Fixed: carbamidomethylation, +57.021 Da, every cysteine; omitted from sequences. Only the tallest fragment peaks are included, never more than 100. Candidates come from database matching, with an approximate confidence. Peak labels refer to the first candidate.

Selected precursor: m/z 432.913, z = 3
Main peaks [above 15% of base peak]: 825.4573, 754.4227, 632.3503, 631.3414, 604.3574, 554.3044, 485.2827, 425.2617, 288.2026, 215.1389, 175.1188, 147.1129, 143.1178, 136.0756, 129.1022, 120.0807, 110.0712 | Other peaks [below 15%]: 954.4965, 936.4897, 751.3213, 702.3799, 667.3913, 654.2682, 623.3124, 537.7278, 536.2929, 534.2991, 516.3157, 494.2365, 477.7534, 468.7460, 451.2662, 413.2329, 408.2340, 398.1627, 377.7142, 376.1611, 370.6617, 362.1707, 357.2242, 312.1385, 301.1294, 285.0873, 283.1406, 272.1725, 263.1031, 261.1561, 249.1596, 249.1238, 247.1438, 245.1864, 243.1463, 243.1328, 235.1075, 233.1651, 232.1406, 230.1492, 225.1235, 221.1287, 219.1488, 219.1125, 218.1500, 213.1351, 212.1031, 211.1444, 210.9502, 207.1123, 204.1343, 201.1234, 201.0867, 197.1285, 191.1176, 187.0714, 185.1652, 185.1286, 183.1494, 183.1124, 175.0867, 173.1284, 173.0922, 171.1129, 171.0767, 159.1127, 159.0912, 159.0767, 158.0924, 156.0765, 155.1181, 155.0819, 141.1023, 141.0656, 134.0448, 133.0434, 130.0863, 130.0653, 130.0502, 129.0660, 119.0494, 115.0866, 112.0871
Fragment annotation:
175.12 y1
288.20 y2
425.26 y3
213.14 y3^2+
554.30 y4
667.39 y5
754.42 y6
377.71 y6^2+
825.46 y7
413.23 y7^2+
954.50 y8
477.75 y8^2+
534.30 y9^2+
230.15 b2
158.09 y1-17
408.23 y3-17
536.29 y4-18
936.49 y8-18
468.75 y8-18^2+
110.07 H immonium
112.09 R-17 immonium
Likeliest peptide: TKLEASIEHLR
Match confidence: firm
Formula: C56H97N17O18; Monoisotopic mass: 1295.7197 Da; Matched intensity: 23%; Backbone bonds with an ion: 9 of 10; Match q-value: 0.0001; Source protein: IQ motif containing GTPase activating protein 2 (IQGAP2, A0AAA9TLU6); Position in protein: 1046-1056; Protein's organism: Bos taurus; Neutral mass: 1295.717 Da

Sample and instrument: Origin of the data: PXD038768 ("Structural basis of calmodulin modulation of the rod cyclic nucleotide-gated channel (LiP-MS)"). Species sampled: Bos taurus. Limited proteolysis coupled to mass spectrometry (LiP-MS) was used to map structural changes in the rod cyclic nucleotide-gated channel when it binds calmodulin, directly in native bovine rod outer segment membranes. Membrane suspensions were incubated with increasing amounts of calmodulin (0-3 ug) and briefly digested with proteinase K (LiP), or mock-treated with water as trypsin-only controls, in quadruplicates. Digest: trypsin. The instrument was Orbitrap Exploris 480, and the fragmentation method was HCD.